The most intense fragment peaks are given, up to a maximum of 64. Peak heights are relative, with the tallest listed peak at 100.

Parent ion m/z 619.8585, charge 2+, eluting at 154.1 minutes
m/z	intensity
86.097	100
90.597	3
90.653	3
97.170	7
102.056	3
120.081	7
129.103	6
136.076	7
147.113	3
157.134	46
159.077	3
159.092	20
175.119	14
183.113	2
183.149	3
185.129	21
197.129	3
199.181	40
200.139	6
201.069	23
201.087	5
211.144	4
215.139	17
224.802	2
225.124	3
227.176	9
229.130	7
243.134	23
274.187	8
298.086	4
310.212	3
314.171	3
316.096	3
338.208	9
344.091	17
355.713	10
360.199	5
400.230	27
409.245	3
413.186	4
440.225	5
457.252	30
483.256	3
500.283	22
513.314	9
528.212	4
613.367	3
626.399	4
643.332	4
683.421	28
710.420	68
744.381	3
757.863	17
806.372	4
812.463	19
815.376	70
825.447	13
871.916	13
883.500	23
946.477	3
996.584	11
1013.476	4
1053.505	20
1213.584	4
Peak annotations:
y(1) 175.119
y(3) 400.230
y(4) 513.314
y(5) 626.399
y(6) 683.421
y(7) 812.463
y(8) 883.500
y(9) 996.584
b(2) 243.134
b(2)-H2O 225.124
b(3)-H2O 338.208
b(4)-H2O 409.245
a(1) 102.056
a(2) 215.139
int. LAQ[Deamidated] 314.171
imm L/I 86.097
Proposed sequence: ELLAQ[Deamidated]GLLPQR
Estimated confidence: high, 99%
Could also be: nothing close
Theoretical neutral mass: 1237.7030 Da | Precursor mass error: -0.5 ppm | Intensity explained: 34% | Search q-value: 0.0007 | Protein's organism: Drosophila melanogaster

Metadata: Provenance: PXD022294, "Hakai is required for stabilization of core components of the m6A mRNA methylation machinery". The material is from Drosophila melanogaster. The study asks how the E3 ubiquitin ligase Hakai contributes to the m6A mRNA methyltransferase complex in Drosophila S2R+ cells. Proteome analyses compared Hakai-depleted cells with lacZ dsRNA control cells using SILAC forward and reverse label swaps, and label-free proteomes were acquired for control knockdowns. Conditions of this sample: strain: S2R+; material: cells; genotype: control knockdown (lacZ dsRNA). The digesting enzyme was trypsin. Spectra from Q Exactive Plus, fragmentation method HCD.